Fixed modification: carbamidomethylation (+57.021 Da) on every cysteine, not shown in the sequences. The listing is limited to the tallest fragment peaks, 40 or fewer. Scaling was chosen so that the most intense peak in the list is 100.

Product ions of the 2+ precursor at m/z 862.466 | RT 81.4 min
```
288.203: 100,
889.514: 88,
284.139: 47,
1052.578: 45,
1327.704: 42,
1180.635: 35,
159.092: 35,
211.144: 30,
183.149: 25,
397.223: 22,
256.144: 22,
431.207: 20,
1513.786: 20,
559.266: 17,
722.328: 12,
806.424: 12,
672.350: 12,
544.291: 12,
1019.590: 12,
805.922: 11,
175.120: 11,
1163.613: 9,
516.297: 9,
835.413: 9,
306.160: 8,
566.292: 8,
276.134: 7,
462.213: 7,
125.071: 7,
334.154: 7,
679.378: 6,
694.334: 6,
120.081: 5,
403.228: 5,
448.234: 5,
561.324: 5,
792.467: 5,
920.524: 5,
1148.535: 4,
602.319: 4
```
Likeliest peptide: LPWFQYPIIYDIR (99%)
Modifications: none
Molecular formula: C87H122N18O19
Bonds covered: 12 of 12
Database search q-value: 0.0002
Protein match: Prohibitin (PSYICH_LOCUS3127, A0A9P0CH14)
Residues: 74-86
Marked peaks: 288.20 = y2; 889.51 = y7; 284.14 = PW internal; 1052.58 = y8; 1327.70 = y10; 1180.64 = y9; 159.09 = imm(W); 211.14 = b2; 183.15 = a2; 397.22 = b3; 256.14 = PW-CO internal; 431.21 = PWF internal; 1513.79 = y11; 559.27 = PWFQ internal; 722.33 = PWFQY internal; 806.42 = y12^2+i; 672.35 = b5; 544.29 = b4; 805.92 = y12^2; 175.12 = y1; 1163.61 = y9-NH3; 516.30 = a4; 835.41 = b6; 306.16 = WF-CO internal; 566.29 = y4; 276.13 = FQ internal; 462.21 = WFQ internal; 334.15 = WF internal; 679.38 = y5; 120.08 = imm(F); 403.23 = y3; 792.47 = y6; 602.32 = PIIYD internal

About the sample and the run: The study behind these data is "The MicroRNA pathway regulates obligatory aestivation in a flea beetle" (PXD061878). The sample was sourced from Psylliodes chrysocephalus. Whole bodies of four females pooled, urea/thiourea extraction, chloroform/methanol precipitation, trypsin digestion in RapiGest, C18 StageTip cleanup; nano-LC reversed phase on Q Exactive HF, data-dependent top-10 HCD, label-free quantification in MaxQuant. Recorded for this sample: material: whole body, adult females (pool of 4). The digesting enzyme was trypsin. For these spectra the fragmentation method was HCD.